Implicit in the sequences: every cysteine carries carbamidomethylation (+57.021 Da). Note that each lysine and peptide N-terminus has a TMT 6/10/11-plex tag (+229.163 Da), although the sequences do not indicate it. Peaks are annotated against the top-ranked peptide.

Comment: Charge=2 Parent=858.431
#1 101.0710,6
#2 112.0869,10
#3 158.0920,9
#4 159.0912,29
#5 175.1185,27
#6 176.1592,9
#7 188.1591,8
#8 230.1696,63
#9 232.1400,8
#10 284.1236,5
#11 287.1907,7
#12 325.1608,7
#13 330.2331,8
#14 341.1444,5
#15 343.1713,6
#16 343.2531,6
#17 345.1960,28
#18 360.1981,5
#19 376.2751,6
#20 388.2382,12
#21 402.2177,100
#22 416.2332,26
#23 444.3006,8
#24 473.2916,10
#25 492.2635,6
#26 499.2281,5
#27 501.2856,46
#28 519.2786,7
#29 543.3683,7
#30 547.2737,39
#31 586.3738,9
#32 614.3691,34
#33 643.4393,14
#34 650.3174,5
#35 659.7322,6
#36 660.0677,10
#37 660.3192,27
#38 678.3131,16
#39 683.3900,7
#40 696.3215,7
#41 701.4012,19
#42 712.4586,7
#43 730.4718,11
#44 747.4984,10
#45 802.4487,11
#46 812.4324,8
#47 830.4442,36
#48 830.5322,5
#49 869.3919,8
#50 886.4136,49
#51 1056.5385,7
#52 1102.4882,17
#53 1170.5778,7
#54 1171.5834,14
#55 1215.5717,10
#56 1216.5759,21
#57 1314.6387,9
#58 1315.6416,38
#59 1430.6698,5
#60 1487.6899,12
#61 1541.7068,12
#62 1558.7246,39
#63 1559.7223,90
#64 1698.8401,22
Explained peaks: 101.0710 = imm. Q, 112.0869 = imm. R-NH3, 158.0920 = y1-NH3, 159.0912 = imm. W, 175.1185 = y1, 230.1696 = intact tag, 232.1400 = y2, 284.1236 = int. PEG, 287.1907 = b1, 341.1444 = int. PEGG, 343.1713 = y3-NH3, 360.1981 = y3, 402.2177 = b2, 473.2916 = a3, 499.2281 = y9-H2O 2+, 501.2856 = b3, 586.3738 = a4, 614.3691 = b4, 660.3192 = y6, 683.3900 = b5-H2O, 701.4012 = b5, 802.4487 = a6, 812.4324 = b6-H2O, 830.4442 = b6, 869.3919 = y8-NH3, 886.4136 = y8, 1056.5385 = b8, 1102.4882 = y10, 1170.5778 = b10, 1215.5717 = y11, 1314.6387 = y12
Call: GDVISEPEGGWQGR
Estimated confidence: 99%
PTMs: only the fixed ones
Chemical formula: C71[13C]4H115N20[15N]O25
Monoisotopic mass: 1714.8478 Da
Bonds covered: 11 of 13
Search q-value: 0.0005
Protein match: GRAM domain-containing protein (NEMVEDRAFT_v1g244580, A7SDX0)
Protein positions: 92-105
Residues whose order the peaks leave open: P7-E8

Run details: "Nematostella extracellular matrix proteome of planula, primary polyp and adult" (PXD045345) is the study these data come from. Origin (species): Nematostella vectensis. Sample conditions: material: decellularized mesoglea (extracellular matrix). The peptides result from digestion with trypsin. MS instrument: Q Exactive.